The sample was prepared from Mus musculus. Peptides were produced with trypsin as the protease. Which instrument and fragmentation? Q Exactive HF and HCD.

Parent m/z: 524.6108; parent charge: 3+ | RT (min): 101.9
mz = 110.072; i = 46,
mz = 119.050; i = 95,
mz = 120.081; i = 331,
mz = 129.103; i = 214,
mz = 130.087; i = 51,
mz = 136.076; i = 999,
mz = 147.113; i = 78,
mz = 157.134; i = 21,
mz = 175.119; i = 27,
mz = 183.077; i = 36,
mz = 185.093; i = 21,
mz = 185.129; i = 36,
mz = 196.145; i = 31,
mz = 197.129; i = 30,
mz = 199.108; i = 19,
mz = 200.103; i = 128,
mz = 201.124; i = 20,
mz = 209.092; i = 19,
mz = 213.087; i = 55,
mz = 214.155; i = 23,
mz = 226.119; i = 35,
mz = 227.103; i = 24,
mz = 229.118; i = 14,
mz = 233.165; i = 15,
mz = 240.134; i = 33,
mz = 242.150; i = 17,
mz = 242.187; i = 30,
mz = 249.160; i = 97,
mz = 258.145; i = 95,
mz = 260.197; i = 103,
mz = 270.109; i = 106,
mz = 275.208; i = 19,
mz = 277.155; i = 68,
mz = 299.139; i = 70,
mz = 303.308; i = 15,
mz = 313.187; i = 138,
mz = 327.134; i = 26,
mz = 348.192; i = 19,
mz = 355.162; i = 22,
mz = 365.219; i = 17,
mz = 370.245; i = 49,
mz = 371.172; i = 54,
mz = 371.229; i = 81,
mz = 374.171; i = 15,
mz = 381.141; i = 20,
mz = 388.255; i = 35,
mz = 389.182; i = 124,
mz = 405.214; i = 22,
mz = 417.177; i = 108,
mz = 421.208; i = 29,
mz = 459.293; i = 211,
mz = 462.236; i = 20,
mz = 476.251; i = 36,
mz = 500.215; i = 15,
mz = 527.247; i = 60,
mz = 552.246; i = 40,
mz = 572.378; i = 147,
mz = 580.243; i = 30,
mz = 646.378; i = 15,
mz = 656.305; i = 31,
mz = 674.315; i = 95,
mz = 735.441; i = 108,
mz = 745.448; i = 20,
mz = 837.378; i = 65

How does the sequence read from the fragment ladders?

Neutral mass 1570.811 Da (precursor m/z 524.6108, 3+).

y-ion series, C-terminus onward, starting at 19.018 (water plus a proton):
y1 147.113: +128.095 = K
y2 260.197: +113.084 = L/I
y3 388.255: +128.058 = Q
y4 459.293: +71.038 = A
y5 572.378: +113.085 = L/I
y6 735.441: +163.063 = Y
From the end of the y ladder to the whole peptide (MH+): 836.38 = unidentified residues

b series, N-terminal end first, starting from the mass of a proton (1.007):
b2 258.145: +257.138 = a mass that would fit E + K, or R + T
b ion 527.247: +269.102 = unidentified residues
b ion 674.315: +147.068 = F
b ion 837.378: +163.063 = Y

Sequence with mass gaps: <gap 257.138><gap 269.102>FYYLAQLK. I and L are not distinguished.

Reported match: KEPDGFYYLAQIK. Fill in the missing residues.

257.138: KE, 257.138 by calculation
269.102: PDG, 269.101 by calculation
Calculated mass 1570.803 Da; observed 1570.811 Da.

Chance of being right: 99%
Matched peaks:
147.113  y1
260.197  y2
388.255  y3
459.293  y4
572.378  y5
735.441  y6
258.145  b2
527.247  b5
674.315  b6
837.378  b7
129.103  y1-H2O
130.087  y1-NH3
242.187  y2-H2O
370.245  y3-H2O
371.229  y3-NH3
240.134  b2-H2O
227.103  b4-NH3²⁺
656.305  b6-H2O
157.134  internal LA-CO
185.093  internal PD-CO
185.129  internal LA
200.103  internal AQ
213.087  internal PD
214.155  internal QI-CO
242.150  internal QI
249.160  internal YL-CO
270.109  internal PDG
277.155  internal YL
299.139  internal YY-CO
313.187  internal LAQ
327.134  internal YY
348.192  internal YLA
417.177  internal PDGF
476.251  internal YLAQ
580.243  internal PDGFY
120.081  Imm-F
136.076  Imm-Y